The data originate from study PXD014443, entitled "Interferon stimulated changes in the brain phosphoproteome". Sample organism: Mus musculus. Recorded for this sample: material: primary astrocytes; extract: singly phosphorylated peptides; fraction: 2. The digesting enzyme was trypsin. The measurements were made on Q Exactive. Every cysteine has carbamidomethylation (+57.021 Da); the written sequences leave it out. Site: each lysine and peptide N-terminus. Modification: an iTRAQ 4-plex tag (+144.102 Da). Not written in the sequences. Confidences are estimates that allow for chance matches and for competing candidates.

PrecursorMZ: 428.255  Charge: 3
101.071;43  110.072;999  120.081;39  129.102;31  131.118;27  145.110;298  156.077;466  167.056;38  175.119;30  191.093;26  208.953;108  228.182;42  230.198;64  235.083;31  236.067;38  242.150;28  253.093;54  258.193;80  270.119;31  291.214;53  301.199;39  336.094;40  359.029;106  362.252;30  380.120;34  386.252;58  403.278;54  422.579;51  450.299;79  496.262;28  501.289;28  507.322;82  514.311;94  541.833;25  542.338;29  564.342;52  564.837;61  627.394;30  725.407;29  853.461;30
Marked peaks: y1+ +H (156.077); y2+ +N (270.119); b1+ +I (258.193); b2+ +Q (386.252); b3+ +Q (514.311); b4+ +L (627.394); b5++ +K (450.299); b6++ +N (507.322); b7++ +N (564.342); y2-NH3+ (253.093); a1+ (230.198); parent-NH3+++ (422.579); internal QL (242.150); internal KNN (501.289); imm Q (101.071); imm H (110.072); intact tag (145.110)
Rank 1: IQQLKNNH
Confidence: firm, 99%
Modifications: only the fixed ones
Elemental formula: C50[13C]6H95N17[15N]2O15
Monoisotopic mass: 1281.7397 Da
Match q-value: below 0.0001
Source protein: ATPase inhibitor, mitochondrial (Atp5if1, O35143)
Position in protein: 99-106
Taxon: Mus musculus
Order not shown by the fragments: none